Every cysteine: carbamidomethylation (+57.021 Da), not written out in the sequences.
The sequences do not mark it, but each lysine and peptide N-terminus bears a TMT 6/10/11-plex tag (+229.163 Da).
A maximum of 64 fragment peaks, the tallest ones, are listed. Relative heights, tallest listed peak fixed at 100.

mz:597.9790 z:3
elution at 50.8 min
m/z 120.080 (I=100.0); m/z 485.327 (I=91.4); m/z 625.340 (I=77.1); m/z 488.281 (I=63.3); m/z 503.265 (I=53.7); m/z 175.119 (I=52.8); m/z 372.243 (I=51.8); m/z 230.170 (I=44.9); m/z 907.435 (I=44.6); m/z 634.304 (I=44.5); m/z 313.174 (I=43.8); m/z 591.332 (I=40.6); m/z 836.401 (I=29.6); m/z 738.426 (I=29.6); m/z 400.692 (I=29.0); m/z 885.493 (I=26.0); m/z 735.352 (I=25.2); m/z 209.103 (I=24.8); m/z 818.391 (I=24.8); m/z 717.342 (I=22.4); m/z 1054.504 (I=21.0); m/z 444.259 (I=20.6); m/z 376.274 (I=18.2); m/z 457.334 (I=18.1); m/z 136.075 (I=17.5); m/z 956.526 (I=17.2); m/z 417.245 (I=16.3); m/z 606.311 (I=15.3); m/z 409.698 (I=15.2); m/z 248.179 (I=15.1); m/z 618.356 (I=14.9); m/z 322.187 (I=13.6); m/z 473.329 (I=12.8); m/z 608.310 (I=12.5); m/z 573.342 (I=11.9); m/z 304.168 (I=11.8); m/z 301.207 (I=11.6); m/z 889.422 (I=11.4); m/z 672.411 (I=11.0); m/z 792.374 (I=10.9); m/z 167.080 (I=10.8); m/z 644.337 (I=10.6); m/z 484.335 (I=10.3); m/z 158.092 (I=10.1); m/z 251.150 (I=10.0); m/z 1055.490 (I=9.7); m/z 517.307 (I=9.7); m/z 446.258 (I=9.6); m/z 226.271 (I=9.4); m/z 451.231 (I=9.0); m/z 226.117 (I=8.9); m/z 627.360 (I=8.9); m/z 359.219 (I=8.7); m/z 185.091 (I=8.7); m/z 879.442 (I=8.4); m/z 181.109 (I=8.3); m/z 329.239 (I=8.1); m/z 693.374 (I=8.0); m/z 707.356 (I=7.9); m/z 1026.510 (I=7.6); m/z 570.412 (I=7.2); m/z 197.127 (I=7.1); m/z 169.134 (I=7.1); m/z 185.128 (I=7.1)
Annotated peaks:
- y1, 175.119
- y3, 417.245
- y4, 488.281
- y5, 625.340
- y5^2+, 313.174
- y6, 738.426
- y7, 885.493
- y8, 956.526
- b3, 503.265
- b4, 634.304
- b5, 735.352
- b6, 836.401
- b7, 907.435
- b8, 1054.504
- y1-NH3, 158.092
- y5-NH3, 608.310
- y5-H2O^2+, 304.168
- b5-H2O, 717.342
- b6-H2O, 818.391
- b7-H2O, 889.422
- a4, 606.311
- a5, 707.356
- a7, 879.442
- a8, 1026.510
- int(HA-CO), 181.109
- int(AL), 185.128
- int(HA), 209.103
- int(IH), 251.150
- int(IHA), 322.187
- int(HALE), 451.231
- immonium F, 120.080
- whole tag, 230.170
Match: ESGMTTAFIHALER
Chance of being right: 99%
Formula: C75[13C]4H127N20[15N]O24S; Theoretical neutral mass: 1790.9188 Da; Precursor mass error: -2.0 ppm; Matched intensity: 63%; Protein: DENN domain-containing protein 4C (DENND4C, Q5VZ89); Location: 1262-1275; Species: Homo sapiens; Observed mass: 1790.915 Da

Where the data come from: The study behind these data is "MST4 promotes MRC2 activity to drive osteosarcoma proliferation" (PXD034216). The sample under study is from Homo sapiens. The sample: strain: SaOS-2; material: osteosarcoma cells; tmt mix: MST4 overexpression and empty vector control, three replicates each. The protein sample was treated with trypsin for digestion. These are HCD spectra acquired on Orbitrap Fusion.